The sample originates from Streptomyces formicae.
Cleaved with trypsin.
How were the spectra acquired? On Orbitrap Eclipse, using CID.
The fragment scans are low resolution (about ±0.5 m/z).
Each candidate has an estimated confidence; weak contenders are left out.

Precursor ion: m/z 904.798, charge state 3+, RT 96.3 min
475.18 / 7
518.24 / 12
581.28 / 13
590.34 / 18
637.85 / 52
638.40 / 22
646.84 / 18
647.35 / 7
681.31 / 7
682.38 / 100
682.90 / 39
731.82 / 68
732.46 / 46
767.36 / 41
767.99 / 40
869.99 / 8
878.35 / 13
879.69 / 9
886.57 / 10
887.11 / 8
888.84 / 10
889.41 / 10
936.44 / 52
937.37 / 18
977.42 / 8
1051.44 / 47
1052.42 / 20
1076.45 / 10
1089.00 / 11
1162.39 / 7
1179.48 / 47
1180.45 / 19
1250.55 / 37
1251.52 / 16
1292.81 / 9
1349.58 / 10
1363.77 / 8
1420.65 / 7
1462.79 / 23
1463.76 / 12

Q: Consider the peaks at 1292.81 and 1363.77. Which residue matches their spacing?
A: The residue mass of alanine (A) is 71.04, which matches the gap of 70.96.

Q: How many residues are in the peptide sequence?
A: Residues: 22.

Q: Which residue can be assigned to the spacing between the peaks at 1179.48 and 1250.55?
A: Measured gap 71.07 versus residue mass 71.04: a match to alanine (A).

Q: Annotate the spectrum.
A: {"b6++": 475.18, "y4": 518.24, "y10++ or b8++": 590.34, "b9++": 646.84, "y5": 681.31, "b10++": 682.38, "b11++": 731.82, "y14++ or b12++": 767.36, "b5": 878.35, "b14++": 888.84, "y8": 936.44, "y8 13C": 937.37, "y9": 1051.44, "y9 13C": 1052.42, "b18-H2O++": 1089.00, "y10-NH3": 1162.39, "y10": 1179.48, "y10 13C": 1180.45, "y11": 1250.55, "y11 13C": 1251.52, "b9": 1292.81, "y12": 1349.58, "b10": 1363.77, "y13": 1420.65, "b11": 1462.79, "b11 13C": 1463.76}

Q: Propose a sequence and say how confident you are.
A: {"(tmtpro)-FAQQVAETLAVAQDPASYDEVR": "99%"}

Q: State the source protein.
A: Putative DNA-binding protein (KY5_3644, A0A291QAL0), residues 91 to 112.